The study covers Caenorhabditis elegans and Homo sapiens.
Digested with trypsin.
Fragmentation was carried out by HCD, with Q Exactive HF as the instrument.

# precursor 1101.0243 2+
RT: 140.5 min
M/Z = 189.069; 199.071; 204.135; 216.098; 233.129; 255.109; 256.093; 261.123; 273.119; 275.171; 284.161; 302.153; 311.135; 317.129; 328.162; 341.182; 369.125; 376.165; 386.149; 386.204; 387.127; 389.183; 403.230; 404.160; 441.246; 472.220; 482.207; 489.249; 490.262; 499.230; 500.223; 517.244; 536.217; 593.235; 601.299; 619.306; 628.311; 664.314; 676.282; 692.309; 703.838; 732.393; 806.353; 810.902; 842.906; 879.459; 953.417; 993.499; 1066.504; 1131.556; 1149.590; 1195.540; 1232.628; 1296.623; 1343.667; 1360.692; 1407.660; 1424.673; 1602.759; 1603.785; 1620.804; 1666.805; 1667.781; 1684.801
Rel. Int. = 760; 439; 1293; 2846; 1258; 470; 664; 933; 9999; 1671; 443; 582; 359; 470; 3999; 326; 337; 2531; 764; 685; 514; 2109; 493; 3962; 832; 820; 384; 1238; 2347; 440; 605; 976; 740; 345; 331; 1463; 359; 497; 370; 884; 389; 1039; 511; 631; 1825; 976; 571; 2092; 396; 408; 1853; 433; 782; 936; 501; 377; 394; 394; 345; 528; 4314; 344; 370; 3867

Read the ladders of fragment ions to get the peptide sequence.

The 2+ precursor ion, m/z 1101.0243, has neutral mass 2200.034 Da.

y series | from C-terminus | start H2O + H+ (19.018):
y2 204.135: +185.117 = a gap, perhaps G + K
y3 275.171: +71.036 = A
y4 403.230: +128.059 = Q
y5 490.262: +87.032 = S
y6 619.306: +129.044 = E
y7 732.393: +113.087 = L/I
y8 879.459: +147.066 = F
y9 993.499: +114.040 = N
y ion 1149.590: +156.091 = a gap, perhaps R, or G + V
y ion 1296.623: +147.033 = M(+15.99)
y ion 1424.673: +128.050 = Q
y ion 1684.801: +260.128 = a gap, perhaps L/I + M(+15.99), or P + Y
Gap between the last y ion and the whole peptide (MH+): 516.24 = an unread stretch

b ladder, read from the N-terminal end, beginning with a proton (1.007):
b2 216.098: +215.091 = a gap, perhaps N + T, or Q + S
b3 273.119: +57.021 = G
b4 404.160: +131.041 = M
b5 517.244: +113.084 = L/I

The steps fix [gap 215.091]GML[gap 260.128]QM[Oxidation][gap 156.091]NFLESQA[gap 185.117], where a mass stands for residues that they leave open. Mass does not tell L from I, so L stands for either.

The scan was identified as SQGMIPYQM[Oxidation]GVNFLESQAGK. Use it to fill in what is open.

- SQ: calculated 215.091, observed 215.091
- PY: calculated 260.116, observed 260.128
- GV: calculated 156.090, observed 156.091
- GK: calculated 185.116, observed 185.117
The whole peptide comes to 2200.029 Da, against 2200.034 measured.

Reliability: 0.99
Ion assignments: b3 at 273.119 | y15-64 at 1620.804 | b4 at 404.160 | y15 at 1684.801 | b2 at 216.098 | a4 at 376.165 | y5 at 490.262 | internal-PYQ at 389.183 | y9 at 993.499 | y11 at 1149.590 | y15^2 at 842.906 | y3 at 275.171 | y6 at 619.306 | y2 at 204.135 | internal-PY-28 at 233.129 | a5 at 489.249 | y7 at 732.393 | y8 at 879.459 | b5 at 517.244 | y12 at 1296.623 | internal-PY at 261.123 | internal-PYQM[Oxidation]GV at 692.309 | y12-64 at 1232.628 | b4-18 at 386.149 | internal-GM at 189.069 | internal-PYQM[Oxidation] at 536.217 | y4-17 at 386.204 | b3-17 at 256.093 | y15-64^2 at 810.902 | b5-17 at 500.223 | internal-GMI at 302.153 | y4 at 403.230 | internal-QGM at 317.129 | b3-18 at 255.109 | b5-18 at 499.230 | b2-17 at 199.071 | y13 at 1424.673 | y13-17 at 1407.660 | y13-18^2 at 703.838 | y13-64 at 1360.692 | y15-17 at 1667.781 | internal-PYQM[Oxidation]G at 593.235 | y6-18 at 601.299